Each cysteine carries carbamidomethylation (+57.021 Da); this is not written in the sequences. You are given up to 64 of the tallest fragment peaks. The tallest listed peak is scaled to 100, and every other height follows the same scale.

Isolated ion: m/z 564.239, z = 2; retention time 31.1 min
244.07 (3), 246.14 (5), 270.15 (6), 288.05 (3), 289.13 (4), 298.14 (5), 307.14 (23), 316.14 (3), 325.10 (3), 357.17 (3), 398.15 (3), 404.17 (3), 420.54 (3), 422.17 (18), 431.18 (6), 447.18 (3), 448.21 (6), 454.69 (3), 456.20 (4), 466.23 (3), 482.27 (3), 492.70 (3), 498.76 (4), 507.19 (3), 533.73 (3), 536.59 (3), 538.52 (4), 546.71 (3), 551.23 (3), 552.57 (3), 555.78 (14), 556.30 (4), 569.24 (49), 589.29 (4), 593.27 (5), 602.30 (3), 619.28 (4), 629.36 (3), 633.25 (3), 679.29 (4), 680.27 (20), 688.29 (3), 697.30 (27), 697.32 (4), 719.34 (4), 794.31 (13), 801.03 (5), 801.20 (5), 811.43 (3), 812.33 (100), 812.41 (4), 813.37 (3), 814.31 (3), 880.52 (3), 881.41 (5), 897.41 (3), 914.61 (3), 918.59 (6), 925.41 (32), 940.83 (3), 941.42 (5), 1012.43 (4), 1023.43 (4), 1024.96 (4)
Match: DSLDQFDCK
Reliability: 0.99
Lower-ranked matches: none
PTMs: only the fixed ones | Elemental formula: C46H70N12O19S | Backbone bonds with an ion: 7 of 8 | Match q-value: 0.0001 | Organism: Homo sapiens
Annotated peaks: 812.33 [y6] | 569.24 [y4] | 925.41 [y7] | 697.30 [y5] | 307.14 [y2] | 680.27 [y5-NH3] | 422.17 [y3] | 794.31 [y6-H2O] | 431.18 [b4] | 298.14 [b3-H2O] | 1012.43 [y8] | 289.13 [y2-H2O] | 679.29 [y5-H2O] | 398.15 [y6-NH3++] | 404.17 [y3-H2O] | 551.23 [y4-H2O] | 454.69 [y7-NH3++] | 688.29 [b6-H2O]

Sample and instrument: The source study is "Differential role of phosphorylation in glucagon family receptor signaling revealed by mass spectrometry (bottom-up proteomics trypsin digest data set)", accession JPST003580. Sample source (organism): Homo sapiens. Sample conditions: strain: FreeStyle 293-F; material: cells; treatment: GIP (1-42); dose: 1 µM; time: 10 min. Protease used: trypsin.